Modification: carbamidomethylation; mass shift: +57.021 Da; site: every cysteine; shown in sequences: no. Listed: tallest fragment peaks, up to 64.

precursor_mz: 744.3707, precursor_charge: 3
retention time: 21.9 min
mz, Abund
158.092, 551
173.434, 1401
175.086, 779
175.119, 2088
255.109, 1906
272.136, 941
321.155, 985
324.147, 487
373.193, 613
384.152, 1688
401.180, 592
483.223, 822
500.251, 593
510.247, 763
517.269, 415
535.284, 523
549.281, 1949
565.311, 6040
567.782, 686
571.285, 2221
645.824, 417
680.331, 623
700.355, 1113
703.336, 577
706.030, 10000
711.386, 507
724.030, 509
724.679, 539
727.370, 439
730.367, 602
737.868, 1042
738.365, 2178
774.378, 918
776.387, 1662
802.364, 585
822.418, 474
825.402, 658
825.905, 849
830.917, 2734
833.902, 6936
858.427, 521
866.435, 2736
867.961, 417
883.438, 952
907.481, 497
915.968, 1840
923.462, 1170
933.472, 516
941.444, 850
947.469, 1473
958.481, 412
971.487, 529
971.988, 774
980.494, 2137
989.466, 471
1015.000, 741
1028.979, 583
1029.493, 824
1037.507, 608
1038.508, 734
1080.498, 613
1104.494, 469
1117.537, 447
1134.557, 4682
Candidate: DREVAPAW[Oxidation]RPNGSVDVQYR
Confidence: low
Runners-up: DREVAP[Oxidation]AWRPNGSVDVQYR (very low)
The site of the modification is ambiguous.
Fragment ions for the leading candidate:
175.119: y1
565.311: y4
680.331: y5
866.435: y7
923.462: y8
1037.507: y9
1134.557: y10
567.782: y10^2
830.917: y14^2
915.968: y16^2
980.494: y17^2
706.030: y18^3
272.136: b2
401.180: b3
500.251: b4
571.285: b5
941.444: b8
549.281: b9^2
776.387: b14^2
833.902: b15^2
883.438: b16^2
947.469: b17^2
158.092: y1-NH3
321.155: y2-NH3
510.247: y9-H2O^2
1117.537: y10-NH3
737.868: y12-H2O^2
971.487: y17-H2O^2
971.988: y17-NH3^2
255.109: b2-NH3
384.152: b3-NH3
483.223: b4-NH3
738.365: precursor-H2O^3
1038.508: y9 13C

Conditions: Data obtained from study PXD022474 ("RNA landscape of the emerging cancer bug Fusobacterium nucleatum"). Sampled organism(s): Fusobacterium nucleatum subsp. nucleatum ATCC 23726. Digested with trypsin. Fragment spectra were generated by HCD and measured on Orbitrap Fusion.